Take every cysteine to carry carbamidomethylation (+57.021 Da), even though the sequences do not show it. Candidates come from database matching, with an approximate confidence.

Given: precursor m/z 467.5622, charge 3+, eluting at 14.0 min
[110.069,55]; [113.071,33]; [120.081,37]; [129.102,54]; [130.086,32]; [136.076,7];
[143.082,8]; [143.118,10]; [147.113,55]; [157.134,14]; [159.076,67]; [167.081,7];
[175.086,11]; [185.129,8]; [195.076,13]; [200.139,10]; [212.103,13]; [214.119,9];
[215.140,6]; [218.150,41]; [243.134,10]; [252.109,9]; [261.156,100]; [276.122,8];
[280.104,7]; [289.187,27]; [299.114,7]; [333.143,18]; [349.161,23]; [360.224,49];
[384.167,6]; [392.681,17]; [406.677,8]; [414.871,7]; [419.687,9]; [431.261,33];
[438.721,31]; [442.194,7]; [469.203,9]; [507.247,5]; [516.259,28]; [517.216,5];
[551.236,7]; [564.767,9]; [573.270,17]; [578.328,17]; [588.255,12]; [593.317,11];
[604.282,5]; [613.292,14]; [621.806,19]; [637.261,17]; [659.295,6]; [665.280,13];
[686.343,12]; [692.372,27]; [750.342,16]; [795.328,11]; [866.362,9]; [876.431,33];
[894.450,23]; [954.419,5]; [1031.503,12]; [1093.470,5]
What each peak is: {"H immonium": 110.069, "F immonium": 120.081, "y1-H2O": 129.102, "y1-NH3": 130.086, "internal-AA": 143.082, "y1": 147.113, "b2": 159.076, "y2-H2O": 200.139, "internal-PN": 212.103, "internal-AAA": 214.119, "y2": 218.150, "internal-NH": 252.109, "y3": 289.187, "internal-PNH": 349.161, "y4": 360.224, "y11+++": 414.871, "y5": 431.261, "y9++": 516.259, "internal-PNHW[Oxidation]": 551.236, "y10-NH3++": 564.767, "y6": 578.328, "y11-NH3++": 613.292, "y11++": 621.806, "internal-PNHW[Oxidation]N": 665.280, "y7": 692.372, "y8": 894.450, "y9": 1031.503}
Hits:
1. ASPNHW[Oxidation]NFAAAAK 0.90
Modifications: oxidation on W6
Elemental formula: C63H89N19O18
Mass error: +1.1 ppm
Matched intensity: 57%
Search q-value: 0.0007
Residues whose order the peaks leave open: A1-S2, P3-N4

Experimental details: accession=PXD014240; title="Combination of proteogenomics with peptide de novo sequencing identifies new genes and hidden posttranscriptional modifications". Derived from Sordaria macrospora. The enzyme used for digestion was trypsin.